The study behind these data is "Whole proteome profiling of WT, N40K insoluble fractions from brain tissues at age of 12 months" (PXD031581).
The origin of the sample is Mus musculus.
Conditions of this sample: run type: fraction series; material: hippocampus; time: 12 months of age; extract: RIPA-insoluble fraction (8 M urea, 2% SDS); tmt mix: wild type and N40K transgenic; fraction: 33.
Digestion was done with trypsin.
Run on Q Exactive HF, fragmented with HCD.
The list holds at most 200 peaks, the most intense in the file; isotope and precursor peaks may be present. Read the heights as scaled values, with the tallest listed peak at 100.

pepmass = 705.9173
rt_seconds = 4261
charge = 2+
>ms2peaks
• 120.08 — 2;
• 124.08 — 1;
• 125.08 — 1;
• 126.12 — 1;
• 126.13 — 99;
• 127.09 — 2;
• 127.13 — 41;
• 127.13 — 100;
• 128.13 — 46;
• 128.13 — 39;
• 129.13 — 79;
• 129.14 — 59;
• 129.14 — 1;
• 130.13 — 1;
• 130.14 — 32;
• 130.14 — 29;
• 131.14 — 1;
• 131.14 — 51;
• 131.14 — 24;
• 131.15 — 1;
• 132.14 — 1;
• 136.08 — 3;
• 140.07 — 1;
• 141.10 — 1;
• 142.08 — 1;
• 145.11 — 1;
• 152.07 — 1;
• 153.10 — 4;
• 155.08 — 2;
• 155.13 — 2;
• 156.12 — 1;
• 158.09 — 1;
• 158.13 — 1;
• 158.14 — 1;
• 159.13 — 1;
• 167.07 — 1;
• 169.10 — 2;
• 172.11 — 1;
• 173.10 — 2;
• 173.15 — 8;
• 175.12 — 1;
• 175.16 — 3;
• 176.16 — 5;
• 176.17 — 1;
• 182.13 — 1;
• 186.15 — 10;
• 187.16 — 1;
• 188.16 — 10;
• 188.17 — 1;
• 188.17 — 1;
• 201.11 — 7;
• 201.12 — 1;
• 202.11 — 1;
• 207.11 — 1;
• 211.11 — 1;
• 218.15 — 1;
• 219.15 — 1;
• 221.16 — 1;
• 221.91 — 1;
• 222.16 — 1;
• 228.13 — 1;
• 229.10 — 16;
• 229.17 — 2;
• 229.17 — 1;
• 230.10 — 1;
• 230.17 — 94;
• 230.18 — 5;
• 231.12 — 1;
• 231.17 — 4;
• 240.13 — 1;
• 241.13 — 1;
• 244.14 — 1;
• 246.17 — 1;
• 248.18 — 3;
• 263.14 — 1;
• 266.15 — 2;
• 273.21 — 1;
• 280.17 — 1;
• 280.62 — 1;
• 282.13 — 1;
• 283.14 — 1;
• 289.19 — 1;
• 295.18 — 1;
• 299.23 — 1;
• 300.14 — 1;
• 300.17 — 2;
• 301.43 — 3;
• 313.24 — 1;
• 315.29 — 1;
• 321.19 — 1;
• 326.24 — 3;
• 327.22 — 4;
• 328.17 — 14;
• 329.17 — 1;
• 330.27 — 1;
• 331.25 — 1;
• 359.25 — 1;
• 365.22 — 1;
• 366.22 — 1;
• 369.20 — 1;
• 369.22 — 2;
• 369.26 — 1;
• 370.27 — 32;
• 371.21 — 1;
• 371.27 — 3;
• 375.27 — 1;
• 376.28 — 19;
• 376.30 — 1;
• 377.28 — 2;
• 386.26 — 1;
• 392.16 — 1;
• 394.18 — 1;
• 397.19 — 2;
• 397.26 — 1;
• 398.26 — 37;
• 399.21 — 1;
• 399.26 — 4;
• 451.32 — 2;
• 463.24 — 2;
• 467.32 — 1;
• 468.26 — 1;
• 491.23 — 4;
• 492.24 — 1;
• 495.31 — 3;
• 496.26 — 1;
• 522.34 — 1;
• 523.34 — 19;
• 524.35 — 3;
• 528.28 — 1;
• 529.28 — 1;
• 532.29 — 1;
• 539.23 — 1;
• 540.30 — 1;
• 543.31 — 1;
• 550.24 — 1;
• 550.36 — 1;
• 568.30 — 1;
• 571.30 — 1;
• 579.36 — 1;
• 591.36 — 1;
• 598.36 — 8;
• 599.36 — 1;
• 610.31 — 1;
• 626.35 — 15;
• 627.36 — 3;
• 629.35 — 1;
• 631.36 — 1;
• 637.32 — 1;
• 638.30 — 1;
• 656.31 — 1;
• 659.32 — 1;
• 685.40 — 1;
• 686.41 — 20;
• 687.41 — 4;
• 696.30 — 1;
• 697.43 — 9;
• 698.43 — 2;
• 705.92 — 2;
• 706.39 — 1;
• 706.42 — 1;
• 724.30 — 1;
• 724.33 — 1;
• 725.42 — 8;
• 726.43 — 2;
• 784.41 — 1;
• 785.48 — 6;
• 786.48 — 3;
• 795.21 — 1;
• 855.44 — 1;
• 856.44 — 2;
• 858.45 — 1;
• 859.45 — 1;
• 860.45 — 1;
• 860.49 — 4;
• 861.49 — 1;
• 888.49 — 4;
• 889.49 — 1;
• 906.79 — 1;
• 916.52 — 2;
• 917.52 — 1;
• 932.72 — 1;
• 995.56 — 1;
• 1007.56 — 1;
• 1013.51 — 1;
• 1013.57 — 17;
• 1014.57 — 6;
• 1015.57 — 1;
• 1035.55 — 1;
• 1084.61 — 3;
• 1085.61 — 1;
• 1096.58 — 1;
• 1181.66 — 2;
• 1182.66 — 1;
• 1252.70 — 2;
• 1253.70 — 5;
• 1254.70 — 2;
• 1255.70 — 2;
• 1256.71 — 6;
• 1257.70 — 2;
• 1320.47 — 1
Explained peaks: 376.28 -> y1; 523.34 -> y2; 686.41 -> y3; 785.48 -> y4; 916.52 -> y5; 1013.57 -> y6; 1084.61 -> y7; 327.22 -> b1; 398.26 -> b2; 495.31 -> b3; 626.35 -> b4; 725.42 -> b5; 888.49 -> b6; 1035.55 -> b7; 359.25 -> y1-NH3; 299.23 -> a1; 370.27 -> a2; 467.32 -> a3; 598.36 -> a4; 697.43 -> a5; 860.49 -> a6; 1007.56 -> a7; 705.92 -> p^2; 141.10 -> int(AP-CO); 169.10 -> int(AP); 201.11 -> int(PM-CO); 229.10 -> int(PM); 231.12 -> int(MV); 263.14 -> int(VY); 300.14 -> int(APM); 328.17 -> int(PMV); 394.18 -> int(MVY); 399.21 -> int(APMV); 491.23 -> int(PMVY); 638.30 -> int(PMVYF); 120.08 -> immonium F; 136.08 -> immonium Y; 230.17 -> whole tag; 126.12 -> reporter ion; 126.13 -> reporter ion; 127.13 -> reporter ion; 127.13 -> reporter ion; 128.13 -> reporter ion; 128.13 -> reporter ion; 129.13 -> reporter ion; 129.14 -> reporter ion; 129.14 -> reporter ion; 130.13 -> reporter ion; 130.14 -> reporter ion; 130.14 -> reporter ion; 131.14 -> reporter ion; 131.14 -> reporter ion; 131.14 -> reporter ion; 131.15 -> reporter ion; 132.14 -> reporter ion isotope; 202.11 -> int(PM-CO) isotope; 230.10 -> int(PM) isotope; 231.17 -> whole tag isotope; 329.17 -> int(PMV) isotope; 371.27 -> a2 isotope; 377.28 -> y1 isotope; 399.26 -> b2 isotope; 492.24 -> int(PMVY) isotope; 524.35 -> y2 isotope; 599.36 -> a4 isotope; 627.36 -> b4 isotope; 687.41 -> y3 isotope; 698.43 -> a5 isotope; 706.42 -> p^2 isotope; 726.43 -> b5 isotope; 786.48 -> y4 isotope; 861.49 -> a6 isotope; 889.49 -> b6 isotope; 917.52 -> y5 isotope; 1014.57 -> y6 isotope; 1015.57 -> y6 2nd isotope; 1085.61 -> y7 isotope
Peptide: [+229.1629]-PAPMVYFK[+229.1629] - high
Mods: a TMT 6/10/11-plex tag on the N-terminus and a TMT 6/10/11-plex tag on K8
Molecular formula: C63[13C]8H109N11[15N]2O14S
Cleavages seen: 7 of 7
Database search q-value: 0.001
From protein: Immunoglobulin superfamily member 21 (Igsf21, Q7TNR6)
Location: 177-184
Stretches of unproven order: none